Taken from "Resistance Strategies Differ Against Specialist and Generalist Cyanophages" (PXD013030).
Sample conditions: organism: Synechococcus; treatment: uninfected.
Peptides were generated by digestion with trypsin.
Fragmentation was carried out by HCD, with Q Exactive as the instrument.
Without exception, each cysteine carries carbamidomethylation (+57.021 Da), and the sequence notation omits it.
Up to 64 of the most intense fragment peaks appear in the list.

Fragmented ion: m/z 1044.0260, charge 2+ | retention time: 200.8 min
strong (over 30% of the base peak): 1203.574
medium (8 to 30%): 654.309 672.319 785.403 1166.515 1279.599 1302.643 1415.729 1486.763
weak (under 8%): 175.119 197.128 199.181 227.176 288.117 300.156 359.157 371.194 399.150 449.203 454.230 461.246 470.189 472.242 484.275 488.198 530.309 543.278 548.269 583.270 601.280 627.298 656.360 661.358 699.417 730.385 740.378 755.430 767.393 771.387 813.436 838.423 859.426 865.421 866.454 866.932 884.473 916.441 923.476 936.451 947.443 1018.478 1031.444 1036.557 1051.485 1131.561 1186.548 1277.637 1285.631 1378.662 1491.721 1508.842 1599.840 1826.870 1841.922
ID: EATDALALVPFNDAEGLANR, 90%
Modified residues: none; Molecular formula: C90H143N25O32; Precursor mass error: +2.1 ppm; Backbone bonds with an ion: 8 of 19; Measured neutral mass: 2086.037 Da; Residues whose order the peaks leave open: E1-A5, P10-D13, A14-E15, G16-N19
Ions assigned: 175.12 [y1], 197.13 [int(VP)], 288.12 [int(ATD)], 300.16 [int(DAL)], 359.16 [int(ATDA)], 371.19 [int(DALA)], 399.15 [b4-H2O], 470.19 [b5-H2O], 488.20 [b5], 530.31 [y5], 583.27 [b6-H2O], 601.28 [b6], 654.31 [b7-H2O], 672.32 [b7], 730.39 [y7], 767.39 [b8-H2O], 785.40 [b8], 866.45 [b9-H2O], 884.47 [b9], 1186.55 [y11-NH3], 1203.57 [y11], 1302.64 [y12], 1415.73 [y13], 1486.76 [y14], 1599.84 [y15]